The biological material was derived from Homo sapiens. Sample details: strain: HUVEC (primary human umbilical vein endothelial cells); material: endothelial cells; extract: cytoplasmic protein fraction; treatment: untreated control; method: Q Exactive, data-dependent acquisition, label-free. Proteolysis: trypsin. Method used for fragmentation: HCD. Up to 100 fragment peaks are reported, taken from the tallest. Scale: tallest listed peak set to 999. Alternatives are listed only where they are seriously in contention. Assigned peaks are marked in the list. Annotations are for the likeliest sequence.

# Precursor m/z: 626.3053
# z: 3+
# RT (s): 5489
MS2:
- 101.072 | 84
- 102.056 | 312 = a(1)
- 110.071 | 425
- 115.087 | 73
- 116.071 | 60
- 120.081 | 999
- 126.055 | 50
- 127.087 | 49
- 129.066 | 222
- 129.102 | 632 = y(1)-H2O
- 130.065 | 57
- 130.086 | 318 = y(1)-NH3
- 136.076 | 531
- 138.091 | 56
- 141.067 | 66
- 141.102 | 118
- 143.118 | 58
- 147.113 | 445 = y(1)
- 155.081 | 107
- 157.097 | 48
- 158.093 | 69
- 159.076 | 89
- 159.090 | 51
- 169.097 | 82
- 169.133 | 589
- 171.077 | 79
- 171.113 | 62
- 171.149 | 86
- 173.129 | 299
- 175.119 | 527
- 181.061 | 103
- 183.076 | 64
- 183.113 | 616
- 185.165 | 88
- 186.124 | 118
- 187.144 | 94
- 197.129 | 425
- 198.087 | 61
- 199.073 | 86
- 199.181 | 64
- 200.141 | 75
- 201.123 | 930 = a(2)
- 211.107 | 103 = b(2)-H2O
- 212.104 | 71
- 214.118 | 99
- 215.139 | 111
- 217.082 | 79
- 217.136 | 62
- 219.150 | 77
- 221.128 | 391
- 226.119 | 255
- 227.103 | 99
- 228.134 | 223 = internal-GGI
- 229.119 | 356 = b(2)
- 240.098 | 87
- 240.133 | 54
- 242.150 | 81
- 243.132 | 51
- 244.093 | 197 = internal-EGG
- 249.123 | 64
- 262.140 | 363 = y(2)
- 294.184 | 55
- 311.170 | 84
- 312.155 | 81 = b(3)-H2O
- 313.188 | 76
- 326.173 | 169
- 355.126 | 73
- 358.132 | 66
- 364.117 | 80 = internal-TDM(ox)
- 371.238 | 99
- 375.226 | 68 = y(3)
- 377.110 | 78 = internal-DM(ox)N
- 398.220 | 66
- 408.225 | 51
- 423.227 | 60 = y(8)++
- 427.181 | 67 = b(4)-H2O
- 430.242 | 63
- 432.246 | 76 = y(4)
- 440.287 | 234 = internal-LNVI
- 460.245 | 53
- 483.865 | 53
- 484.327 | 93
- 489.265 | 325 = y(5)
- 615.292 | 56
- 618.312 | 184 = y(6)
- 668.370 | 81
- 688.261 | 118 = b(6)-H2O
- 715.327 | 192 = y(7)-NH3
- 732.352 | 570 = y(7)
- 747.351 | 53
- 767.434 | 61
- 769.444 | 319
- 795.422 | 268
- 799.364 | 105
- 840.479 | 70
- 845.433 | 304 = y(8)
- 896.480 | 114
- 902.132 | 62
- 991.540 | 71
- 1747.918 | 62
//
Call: EVTDM(ox)NLNVINEGGIDK (almost certain)
Mods: oxidation on M5
Monoisotopic mass: 1875.8884 Da
Error: +3.0 ppm
Intensity explained: 37%
Source protein: Protein Niban 2 (NIBAN2, Q96TA1)
Organism: Homo sapiens
Residues whose order the peaks leave open: E1-V2, T3-V9